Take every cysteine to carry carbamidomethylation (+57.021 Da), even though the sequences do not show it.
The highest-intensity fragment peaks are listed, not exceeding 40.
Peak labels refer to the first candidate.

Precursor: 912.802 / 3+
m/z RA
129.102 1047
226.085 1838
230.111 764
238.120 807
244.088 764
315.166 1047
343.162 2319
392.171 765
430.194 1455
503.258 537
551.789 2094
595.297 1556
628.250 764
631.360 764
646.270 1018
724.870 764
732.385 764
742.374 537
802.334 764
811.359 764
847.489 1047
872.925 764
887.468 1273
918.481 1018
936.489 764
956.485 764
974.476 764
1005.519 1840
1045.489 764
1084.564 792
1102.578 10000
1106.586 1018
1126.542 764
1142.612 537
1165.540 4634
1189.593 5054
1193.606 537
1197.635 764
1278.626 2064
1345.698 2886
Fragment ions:
918.481,y8
1005.519,y9 +S
503.258,y9++
1102.578,y10 +P
551.789,y10++
1189.593,y11 +S
1345.698,y13 +GV
1197.635,y22++
343.162,b3 +(+42.01)-SNV
430.194,b4 +S
646.270,b6 +DT
1165.540,b10
1278.626,b11 +I
724.870,b13++ +LG
129.102,y1-H2O
1084.564,y10-H2O
226.085,b2-H2O
628.250,b6-H2O
936.489,b18-H2O++
315.166,a3
Top hit: (+42.01)-SNVSDTKLYDILGVSPSASENELKK
Chance of being right: 90%
Mods: acetylation on the N-terminus | Calculated monoisotopic mass: 2735.3865 Da | Bonds covered: 11 of 24

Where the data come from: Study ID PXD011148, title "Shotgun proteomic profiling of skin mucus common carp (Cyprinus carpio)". Material from Cyprinus carpio was analysed. The sample was digested using trypsin. Run on TripleTOF 5600.